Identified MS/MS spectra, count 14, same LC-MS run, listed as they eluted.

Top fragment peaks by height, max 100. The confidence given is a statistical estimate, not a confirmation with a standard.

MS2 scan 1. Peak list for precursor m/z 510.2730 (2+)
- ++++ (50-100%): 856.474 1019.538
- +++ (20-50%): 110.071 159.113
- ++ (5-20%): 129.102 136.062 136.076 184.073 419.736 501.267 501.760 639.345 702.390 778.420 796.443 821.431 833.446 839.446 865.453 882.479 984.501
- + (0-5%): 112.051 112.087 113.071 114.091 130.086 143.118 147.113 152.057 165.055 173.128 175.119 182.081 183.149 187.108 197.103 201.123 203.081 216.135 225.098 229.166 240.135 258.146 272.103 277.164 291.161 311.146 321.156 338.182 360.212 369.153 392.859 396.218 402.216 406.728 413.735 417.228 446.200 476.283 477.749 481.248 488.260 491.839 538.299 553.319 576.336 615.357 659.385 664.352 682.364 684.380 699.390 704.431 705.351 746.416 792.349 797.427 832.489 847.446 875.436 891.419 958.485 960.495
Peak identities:
imm H 110.071
imm R-NH3 112.087
imm Y 136.076
y1 182.081
a2 197.103
b2 225.098
b5^2+ 291.161
y2-NH3 321.156
y2 338.182
b7^2+ 419.736
prec-H2O^2+ 501.267
prec-NH3^2+ 501.760
y4 538.299
y5 639.345
b6-H2O 664.352
b6 682.364
y6-NH3 778.420
b7-NH3 821.431
y7-NH3 865.453
y7 882.479
prec 1019.538
Peptide: HSRTVTRY (prob. 0.99)
Calculated monoisotopic mass: 1018.5308 Da
Precursor mass error: +0.6 ppm
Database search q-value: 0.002
Protein match: Membrane protein BRI3 (BRI3, O95415)
Protein's organism: Homo sapiens
Precursor neutral mass: 1018.531 Da

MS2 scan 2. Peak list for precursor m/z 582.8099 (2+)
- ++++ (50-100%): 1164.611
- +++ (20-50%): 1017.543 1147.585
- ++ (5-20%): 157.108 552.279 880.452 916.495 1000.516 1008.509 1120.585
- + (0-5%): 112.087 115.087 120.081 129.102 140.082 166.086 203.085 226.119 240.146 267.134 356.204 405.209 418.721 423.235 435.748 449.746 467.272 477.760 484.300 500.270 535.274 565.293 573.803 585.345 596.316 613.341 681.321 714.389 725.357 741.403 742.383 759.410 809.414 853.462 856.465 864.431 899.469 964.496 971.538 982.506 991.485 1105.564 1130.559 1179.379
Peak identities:
imm R-NH3 112.087
imm F 120.081
y1 166.086
y2 267.134
b3 356.204
y6^2+ 405.209
y3 423.235
b7^2+ 449.746
b4-NH3 467.272
b4 484.300
b8^2+ 500.270
y4 552.279
prec-H2O^2+ 573.803
a5 585.345
b5-NH3 596.316
b5 613.341
y5 681.321
a6 714.389
b6-NH3 725.357
b6 742.383
y6 809.414
y7 880.452
b8-NH3 982.506
y8-NH3 991.485
y8 1008.509
prec 1164.611
Peptide: RQAKEERTF (prob. 0.99)
Calculated monoisotopic mass: 1163.6047 Da
Precursor mass error: +0.5 ppm
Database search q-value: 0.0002
Protein match: Myosin-9 (MYH9, P35579)
Protein's organism: Homo sapiens
Precursor neutral mass: 1163.605 Da

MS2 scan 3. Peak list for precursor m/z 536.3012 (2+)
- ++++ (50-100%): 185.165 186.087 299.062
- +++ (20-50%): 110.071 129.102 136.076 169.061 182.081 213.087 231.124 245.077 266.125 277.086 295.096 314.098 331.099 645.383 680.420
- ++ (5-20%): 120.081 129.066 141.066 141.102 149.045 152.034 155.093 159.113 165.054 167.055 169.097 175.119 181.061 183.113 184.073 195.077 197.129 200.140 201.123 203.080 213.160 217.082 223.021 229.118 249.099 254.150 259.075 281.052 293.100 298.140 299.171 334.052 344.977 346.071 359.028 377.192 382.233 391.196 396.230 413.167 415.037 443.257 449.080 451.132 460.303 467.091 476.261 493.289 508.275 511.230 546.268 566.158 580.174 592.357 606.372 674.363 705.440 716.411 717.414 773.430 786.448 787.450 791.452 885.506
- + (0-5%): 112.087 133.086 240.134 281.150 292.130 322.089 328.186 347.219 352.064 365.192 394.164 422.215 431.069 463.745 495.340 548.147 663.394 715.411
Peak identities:
imm H 110.071
imm Y 136.076
b2-NH3 169.061
y1 182.081
b2 186.087
y2 281.150
b3 299.171
int(HQV) 365.192
y3-H2O 391.196
b7^2+ 396.230
int(VKHQ) 493.289
y4 546.268
b6-H2O 645.383
b6 663.394
y5 674.363
y6 773.430
b7 791.452
Peptide: GQIVKHQVY (prob. 0.99)
Calculated monoisotopic mass: 1070.5873 Da
Precursor mass error: +0.5 ppm
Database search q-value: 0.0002
Protein match: Bridge-like lipid transfer protein family member 1 (BLTP1, Q2LD37)
Protein's organism: Homo sapiens
Precursor neutral mass: 1070.588 Da

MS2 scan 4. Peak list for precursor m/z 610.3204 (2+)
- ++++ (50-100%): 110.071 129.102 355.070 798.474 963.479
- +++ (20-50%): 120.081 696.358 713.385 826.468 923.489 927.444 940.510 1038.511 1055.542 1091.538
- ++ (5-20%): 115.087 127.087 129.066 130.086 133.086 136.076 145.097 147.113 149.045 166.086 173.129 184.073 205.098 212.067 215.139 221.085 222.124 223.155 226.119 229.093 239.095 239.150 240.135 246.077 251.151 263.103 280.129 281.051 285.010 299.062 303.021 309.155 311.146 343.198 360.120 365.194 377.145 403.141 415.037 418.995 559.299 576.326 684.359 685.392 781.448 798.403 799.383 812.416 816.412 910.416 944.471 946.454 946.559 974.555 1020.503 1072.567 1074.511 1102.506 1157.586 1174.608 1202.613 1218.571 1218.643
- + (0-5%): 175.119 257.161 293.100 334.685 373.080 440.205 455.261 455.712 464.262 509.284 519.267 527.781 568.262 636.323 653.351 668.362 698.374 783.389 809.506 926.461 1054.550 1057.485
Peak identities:
imm H 110.071
imm F 120.081
imm Y 136.076
y1 166.086
b2-H2O 239.150
b2-NH3 240.135
b2 257.161
y2-NH3 263.103
y2 280.129
int(HIN) 365.194
y3-NH3 377.145
b8-NH3^2+ 519.267
b8^2+ 527.781
b4-NH3 559.299
b4 576.326
a5 685.392
b5-NH3 696.358
b5 713.385
y6-NH3 783.389
a6 798.474
b6 826.468
b7-NH3 923.489
b7 940.510
y7-NH3 946.454
y7 963.479
b8 1054.550
y8-NH3 1074.511
y8 1091.538
Peptide: KQYRHINNF (prob. 0.99)
Calculated monoisotopic mass: 1218.6258 Da
Precursor mass error: +0.4 ppm
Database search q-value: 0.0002
Protein match: SWI/SNF-related matrix-associated actin-dependent regulator of chromatin subfamily A containing DEAD/H box 1 (SMARCAD1, Q9H4L7)
Protein's organism: Homo sapiens
Precursor neutral mass: 1218.626 Da

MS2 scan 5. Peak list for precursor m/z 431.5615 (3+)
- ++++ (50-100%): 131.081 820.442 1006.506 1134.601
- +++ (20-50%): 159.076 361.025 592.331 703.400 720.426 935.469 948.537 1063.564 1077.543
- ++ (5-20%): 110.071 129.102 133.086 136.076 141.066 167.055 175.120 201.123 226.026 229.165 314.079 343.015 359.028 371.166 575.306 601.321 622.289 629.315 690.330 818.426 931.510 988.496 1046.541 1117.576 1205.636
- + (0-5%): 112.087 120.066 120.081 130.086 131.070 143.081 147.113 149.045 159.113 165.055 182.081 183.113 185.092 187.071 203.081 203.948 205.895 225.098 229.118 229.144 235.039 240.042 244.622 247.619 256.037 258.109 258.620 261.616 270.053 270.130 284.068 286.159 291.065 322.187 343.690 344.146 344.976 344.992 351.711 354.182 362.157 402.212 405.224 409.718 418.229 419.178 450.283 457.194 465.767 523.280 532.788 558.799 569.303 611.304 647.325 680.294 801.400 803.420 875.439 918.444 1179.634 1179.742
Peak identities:
imm R-NH3 112.087
imm F 120.081
y1-H2O 129.102
y1-NH3 130.086
a2 131.081
b2-H2O 141.066
int(AA) 143.081
y1 147.113
b2 159.076
int(AD) 187.071
int(DL-CO) 201.123
int(DL) 229.118
int(AAD) 258.109
int(DLD) 344.146
y6-NH3^2+ 409.718
y6^2+ 418.229
y3 450.283
y7-H2O^2+ 465.767
y8-H2O^2+ 523.280
y9-H2O^2+ 558.799
y5-NH3 703.400
y5 720.426
y6-NH3 818.426
y7-NH3 931.510
y7 948.537
y8-NH3 1046.541
y8 1063.564
y9-NH3 1117.576
y9 1134.601
y10 1205.636
Peptide: SAADLDNRFRK (prob. 0.99)
Calculated monoisotopic mass: 1291.6633 Da
Precursor mass error: -0.5 ppm
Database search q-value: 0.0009
Protein match: Insulin receptor substrate 1 (IRS1, P35568)
Protein's organism: Homo sapiens
Precursor neutral mass: 1291.663 Da

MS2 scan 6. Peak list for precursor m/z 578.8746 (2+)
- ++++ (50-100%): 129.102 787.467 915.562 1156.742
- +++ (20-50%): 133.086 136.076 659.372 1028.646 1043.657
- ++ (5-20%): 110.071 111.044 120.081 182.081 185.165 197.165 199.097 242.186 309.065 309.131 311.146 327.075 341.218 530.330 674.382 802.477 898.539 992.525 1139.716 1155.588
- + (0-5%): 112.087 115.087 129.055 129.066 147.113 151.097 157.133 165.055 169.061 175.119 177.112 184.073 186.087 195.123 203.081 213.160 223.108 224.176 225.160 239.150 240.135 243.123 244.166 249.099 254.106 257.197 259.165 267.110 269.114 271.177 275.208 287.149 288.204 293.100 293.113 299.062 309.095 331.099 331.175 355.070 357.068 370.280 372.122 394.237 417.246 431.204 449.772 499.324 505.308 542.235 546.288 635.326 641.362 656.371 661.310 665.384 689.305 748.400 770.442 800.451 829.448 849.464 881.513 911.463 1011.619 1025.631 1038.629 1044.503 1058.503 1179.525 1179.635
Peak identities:
imm R-NH3 112.087
b2-H2O 224.176
b2-NH3 225.160
b2 242.186
y2-NH3 271.177
y2 288.204
b3 370.280
y6^2+ 394.237
y3 417.246
y7-NH3^2+ 449.772
int(LKKE) 499.324
y4 530.330
y5-H2O 641.362
y5 659.372
y6-NH3 770.442
y6 787.467
y7-NH3 898.539
y7 915.562
y8-NH3 1011.619
y8 1028.646
prec 1156.742
Peptide: KLKKELERL (prob. 0.99)
Calculated monoisotopic mass: 1155.7339 Da
Precursor mass error: +0.6 ppm
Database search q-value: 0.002
Protein match: Dystonin (DST, Q03001)
Protein's organism: Homo sapiens
Precursor neutral mass: 1155.735 Da

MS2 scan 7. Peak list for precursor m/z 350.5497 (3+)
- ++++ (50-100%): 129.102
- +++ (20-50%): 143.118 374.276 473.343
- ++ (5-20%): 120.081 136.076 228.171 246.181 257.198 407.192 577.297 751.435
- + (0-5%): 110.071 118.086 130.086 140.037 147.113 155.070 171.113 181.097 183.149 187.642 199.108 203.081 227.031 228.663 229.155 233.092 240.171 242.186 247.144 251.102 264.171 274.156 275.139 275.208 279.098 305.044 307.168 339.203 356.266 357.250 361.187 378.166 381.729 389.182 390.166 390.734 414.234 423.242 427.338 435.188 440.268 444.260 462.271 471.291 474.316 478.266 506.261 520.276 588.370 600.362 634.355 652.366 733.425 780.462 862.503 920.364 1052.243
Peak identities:
y1 118.086
imm Y 136.076
a2 143.118
b2 171.113
y3^2+ 187.642
y2-H2O 228.171
y4-NH3^2+ 228.663
y2-NH3 229.155
int(LK) 242.186
y2 246.181
int(YD-CO) 251.102
int(KK) 257.198
int(YD) 279.098
y3-H2O 356.266
y3-NH3 357.250
y3 374.276
int(YDV) 378.166
int(KYD) 407.192
y7^2+ 440.268
b4-H2O 444.260
b4 462.271
int(DVKK) 471.291
y4 473.343
int(KYDV) 506.261
int(LKYD) 520.276
b5 577.297
y5 588.370
y6-H2O 733.425
y6 751.435
y7-NH3 862.503
Peptide: GLKYDVKKV (prob. 0.99)
Calculated monoisotopic mass: 1048.6281 Da
Precursor mass error: -0.8 ppm
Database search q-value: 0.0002
Protein match: Translin (TSN, Q15631)
Protein's organism: Homo sapiens
Precursor neutral mass: 1048.627 Da

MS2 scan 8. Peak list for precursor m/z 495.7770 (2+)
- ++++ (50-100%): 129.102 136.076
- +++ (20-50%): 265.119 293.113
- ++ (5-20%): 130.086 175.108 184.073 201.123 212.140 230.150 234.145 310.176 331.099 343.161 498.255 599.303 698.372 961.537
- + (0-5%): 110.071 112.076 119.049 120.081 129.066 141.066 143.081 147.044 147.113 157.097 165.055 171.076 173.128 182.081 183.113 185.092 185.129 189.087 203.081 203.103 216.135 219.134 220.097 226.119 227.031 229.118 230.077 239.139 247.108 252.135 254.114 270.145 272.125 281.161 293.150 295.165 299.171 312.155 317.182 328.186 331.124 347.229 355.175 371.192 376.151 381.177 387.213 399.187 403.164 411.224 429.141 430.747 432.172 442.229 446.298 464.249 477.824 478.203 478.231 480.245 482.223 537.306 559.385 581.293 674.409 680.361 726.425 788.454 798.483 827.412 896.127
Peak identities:
y1-H2O 129.102
y1-NH3 130.086
y1 147.113
a2 175.108
b2-H2O 185.092
b2 203.103
y2-H2O 216.135
y2 234.145
y3 347.229
b4 432.172
y4 446.298
y5 559.385
y6 674.409
y7 788.454
b8-NH3 827.412
Peptide: TTNDIVISK (prob. 0.90)
Calculated monoisotopic mass: 989.5393 Da
Precursor mass error: +0.1 ppm
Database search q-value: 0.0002
Protein match: Protein Red (IK, Q13123)
Protein's organism: Homo sapiens
Precursor neutral mass: 989.539 Da
Probably co-isolated: YEVTSTKY [z=2] - y1 182.081, b2 293.113, y2 310.176, y3 411.224, y4 498.255, y5 599.303, y6 698.372

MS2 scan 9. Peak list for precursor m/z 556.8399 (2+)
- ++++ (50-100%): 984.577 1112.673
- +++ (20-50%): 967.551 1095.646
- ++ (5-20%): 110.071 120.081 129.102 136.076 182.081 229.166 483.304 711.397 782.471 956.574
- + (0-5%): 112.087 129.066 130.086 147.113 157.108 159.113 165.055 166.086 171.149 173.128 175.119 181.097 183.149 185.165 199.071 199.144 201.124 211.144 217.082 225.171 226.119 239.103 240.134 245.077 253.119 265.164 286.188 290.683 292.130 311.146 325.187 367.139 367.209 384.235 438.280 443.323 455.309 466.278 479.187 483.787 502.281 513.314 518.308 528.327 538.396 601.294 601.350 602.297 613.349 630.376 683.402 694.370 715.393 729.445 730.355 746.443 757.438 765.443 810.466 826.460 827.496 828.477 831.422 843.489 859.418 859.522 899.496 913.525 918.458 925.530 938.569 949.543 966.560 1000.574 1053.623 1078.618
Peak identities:
imm R-NH3 112.087
y1-H2O 129.102
y1-NH3 130.086
y1 147.113
y2-NH3 286.188
b5^2+ 290.683
b3-NH3 367.209
b3 384.235
a4 455.309
b4-NH3 466.278
b4 483.304
b8^2+ 483.787
y5-NH3 613.349
y5 630.376
a6 683.402
b6-NH3 694.370
b6 711.397
y6 729.445
a7 782.471
b7 810.466
y7-NH3 826.460
y7 843.489
a8 938.569
b8-NH3 949.543
y8 956.574
b8 966.560
prec 1112.673
Peptide: RINVPMVRK (prob. 0.90)
Calculated monoisotopic mass: 1111.6648 Da
Precursor mass error: +0.4 ppm
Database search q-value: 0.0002
Protein match: Rho GTPase-activating protein 7 (DLC1, Q96QB1)
Protein's organism: Homo sapiens
Precursor neutral mass: 1111.665 Da

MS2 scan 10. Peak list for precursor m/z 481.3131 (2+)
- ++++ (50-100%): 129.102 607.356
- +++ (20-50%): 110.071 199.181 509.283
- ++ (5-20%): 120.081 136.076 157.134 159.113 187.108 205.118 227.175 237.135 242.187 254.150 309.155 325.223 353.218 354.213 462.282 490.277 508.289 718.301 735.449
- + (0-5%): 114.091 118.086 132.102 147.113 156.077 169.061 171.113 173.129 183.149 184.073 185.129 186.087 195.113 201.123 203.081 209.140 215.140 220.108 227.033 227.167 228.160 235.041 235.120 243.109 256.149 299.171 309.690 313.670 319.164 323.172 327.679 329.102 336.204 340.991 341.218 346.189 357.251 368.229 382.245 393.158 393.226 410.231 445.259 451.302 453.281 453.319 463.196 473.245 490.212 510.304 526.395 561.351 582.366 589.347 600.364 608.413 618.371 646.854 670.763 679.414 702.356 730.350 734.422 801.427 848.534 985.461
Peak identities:
imm H 110.071
y1 118.086
a2 199.181
b2 227.175
y2-H2O 237.135
int(PGV) 254.150
y3-H2O 336.204
int(PGVV) 353.218
y3 354.213
y7^2+ 368.229
int(KPGV) 382.245
int(GVVH) 393.226
y4 453.281
int(PGVVH) 490.277
y5 510.304
y6 607.356
b6 608.413
y7 735.449
y8 848.534
Peptide: ILKPGVVHV (prob. 0.99)
Calculated monoisotopic mass: 960.6120 Da
Precursor mass error: -0.4 ppm
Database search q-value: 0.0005
Protein match: Aquaporin-4 (AQP4, P55087)
Protein's organism: Homo sapiens
Precursor neutral mass: 960.612 Da

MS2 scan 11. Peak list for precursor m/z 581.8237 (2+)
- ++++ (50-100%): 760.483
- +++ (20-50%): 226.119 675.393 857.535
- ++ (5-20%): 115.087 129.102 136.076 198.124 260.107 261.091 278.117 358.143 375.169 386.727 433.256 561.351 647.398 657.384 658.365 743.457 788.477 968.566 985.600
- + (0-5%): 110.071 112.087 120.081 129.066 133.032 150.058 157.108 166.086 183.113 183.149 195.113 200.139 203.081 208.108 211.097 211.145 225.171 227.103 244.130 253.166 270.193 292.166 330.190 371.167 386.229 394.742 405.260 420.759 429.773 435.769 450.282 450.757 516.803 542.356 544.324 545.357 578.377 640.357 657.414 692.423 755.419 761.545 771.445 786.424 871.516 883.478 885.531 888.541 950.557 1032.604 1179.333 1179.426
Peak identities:
imm R-NH3 112.087
imm Y 136.076
y1 150.058
b2-NH3 253.166
y2-H2O 260.107
y2-NH3 261.091
b2 270.193
y2 278.117
y3-NH3 358.143
y3 375.169
b6-NH3^2+ 386.229
b6^2+ 394.742
a3 405.260
b3 433.256
b4-NH3 544.324
b4 561.351
a5 647.398
b5-H2O 657.384
b5-NH3 658.365
b5 675.393
a6 760.483
b6-NH3 771.445
b6 788.477
a7 857.535
b7 885.531
Peptide: RLYKNIPQM (prob. 0.99)
Calculated monoisotopic mass: 1161.6328 Da
Precursor mass error: -0.0 ppm
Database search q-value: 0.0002
Protein match: PITH domain-containing protein 1 (PITHD1, Q9GZP4)
Protein's organism: Homo sapiens
Precursor neutral mass: 1161.633 Da

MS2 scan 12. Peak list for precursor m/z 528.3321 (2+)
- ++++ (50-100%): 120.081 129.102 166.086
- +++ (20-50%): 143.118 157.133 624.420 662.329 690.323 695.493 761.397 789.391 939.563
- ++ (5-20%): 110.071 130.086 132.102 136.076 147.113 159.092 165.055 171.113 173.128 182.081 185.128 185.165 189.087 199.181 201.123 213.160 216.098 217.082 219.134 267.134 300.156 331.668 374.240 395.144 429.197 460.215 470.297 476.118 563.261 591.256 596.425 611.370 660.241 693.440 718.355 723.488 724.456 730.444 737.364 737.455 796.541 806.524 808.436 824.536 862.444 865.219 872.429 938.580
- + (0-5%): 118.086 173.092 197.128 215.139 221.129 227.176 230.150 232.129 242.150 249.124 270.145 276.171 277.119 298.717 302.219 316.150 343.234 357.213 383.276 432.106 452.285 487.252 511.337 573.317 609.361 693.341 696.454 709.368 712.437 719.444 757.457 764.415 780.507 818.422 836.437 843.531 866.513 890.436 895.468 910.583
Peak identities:
y1 118.086
a2 199.181
b2 227.176
y2 232.129
y3-NH3 316.150
b3 383.276
a5 596.425
b5 624.420
a6 695.493
b6 723.488
a7 796.541
b7-H2O 806.524
b7 824.536
a8 910.583
b8 938.580
Peptide: ILRLQVTNV (prob. 0.90)
Calculated monoisotopic mass: 1054.6499 Da
Precursor mass error: -0.2 ppm
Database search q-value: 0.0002
Protein match: Dolichyl-diphosphooligosaccharide--protein glycosyltransferase subunit 2 (RPN2, P04844)
Protein's organism: Homo sapiens
Precursor neutral mass: 1054.650 Da
Probably co-isolated: SESRMVVTF [z=2] - y1 166.086, b2 217.082, y2 267.134, b4 460.215, b5 591.256, b6 690.323, b7 789.391, b8 890.436

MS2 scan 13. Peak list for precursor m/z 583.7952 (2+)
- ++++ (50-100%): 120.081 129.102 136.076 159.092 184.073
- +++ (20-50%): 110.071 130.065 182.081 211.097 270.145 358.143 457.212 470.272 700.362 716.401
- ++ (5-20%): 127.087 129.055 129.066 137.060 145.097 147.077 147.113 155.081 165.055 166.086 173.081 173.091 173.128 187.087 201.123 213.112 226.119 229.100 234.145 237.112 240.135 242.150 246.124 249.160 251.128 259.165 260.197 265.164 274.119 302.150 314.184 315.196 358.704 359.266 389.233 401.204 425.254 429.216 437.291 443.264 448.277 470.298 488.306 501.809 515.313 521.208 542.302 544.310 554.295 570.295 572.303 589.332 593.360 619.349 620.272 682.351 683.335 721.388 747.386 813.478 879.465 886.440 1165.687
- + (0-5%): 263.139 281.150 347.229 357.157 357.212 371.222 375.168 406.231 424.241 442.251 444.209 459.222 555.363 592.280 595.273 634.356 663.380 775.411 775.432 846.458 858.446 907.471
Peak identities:
imm Y 136.076
imm W 159.092
y1 182.081
b2-NH3 240.135
y2-H2O 263.139
y2 281.150
int(QDSI) 444.209
b4 459.222
a5 544.310
b5-H2O 554.295
b5 572.303
b6-H2O 682.351
b6-NH3 683.335
b6 700.362
a7 858.446
b7 886.440
Peptide: KQDSIQWVY (prob. 0.99)
Calculated monoisotopic mass: 1165.5768 Da
Precursor mass error: -0.8 ppm
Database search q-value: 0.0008
Protein match: Phosphatidylinositol 3,4,5-trisphosphate-dependent Rac exchanger 2 protein (PREX2, Q70Z35)
Protein's organism: Homo sapiens
Precursor neutral mass: 1165.576 Da

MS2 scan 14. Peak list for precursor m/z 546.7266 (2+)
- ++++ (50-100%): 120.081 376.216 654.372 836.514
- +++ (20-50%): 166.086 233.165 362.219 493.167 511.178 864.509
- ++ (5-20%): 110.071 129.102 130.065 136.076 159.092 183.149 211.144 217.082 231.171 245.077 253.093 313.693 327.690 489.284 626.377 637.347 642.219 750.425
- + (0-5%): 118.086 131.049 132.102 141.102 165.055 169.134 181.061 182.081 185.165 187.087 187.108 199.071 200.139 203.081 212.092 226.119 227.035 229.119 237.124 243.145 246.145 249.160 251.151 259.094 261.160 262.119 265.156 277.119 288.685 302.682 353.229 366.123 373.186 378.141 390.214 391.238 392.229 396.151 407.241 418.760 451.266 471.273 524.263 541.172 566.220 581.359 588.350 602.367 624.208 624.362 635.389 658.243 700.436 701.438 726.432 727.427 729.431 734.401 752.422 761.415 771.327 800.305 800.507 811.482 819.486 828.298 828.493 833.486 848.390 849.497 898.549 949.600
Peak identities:
imm H 110.071
imm F 120.081
imm W 159.092
y1 166.086
b2 259.094
y2 265.156
b3-H2O 378.141
b3 396.151
b4-H2O 493.167
b4 511.178
b5-H2O 624.208
b5 642.219
a6 800.305
b6 828.298
Peptide: EEHDMWVF (prob. 0.99)
Calculated monoisotopic mass: 1091.4382 Da
Precursor mass error: +0.4 ppm
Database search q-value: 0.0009
Protein match: Serine-protein kinase ATM (ATM, Q13315)
Protein's organism: Homo sapiens
Precursor neutral mass: 1091.439 Da

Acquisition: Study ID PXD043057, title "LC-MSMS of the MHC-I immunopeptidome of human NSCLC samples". Material from Homo sapiens was analysed. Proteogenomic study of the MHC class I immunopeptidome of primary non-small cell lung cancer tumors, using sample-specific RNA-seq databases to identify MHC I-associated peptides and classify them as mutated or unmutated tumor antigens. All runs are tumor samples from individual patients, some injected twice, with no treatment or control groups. Conditions of this sample: material: lung tumor tissue; clinical group: non-small cell lung carcinoma; extract: MHC class I immunoprecipitation (W6/32), eluted peptides. The peptides went into the measurement without being digested by a protease. Acquisition was done on orbitrap.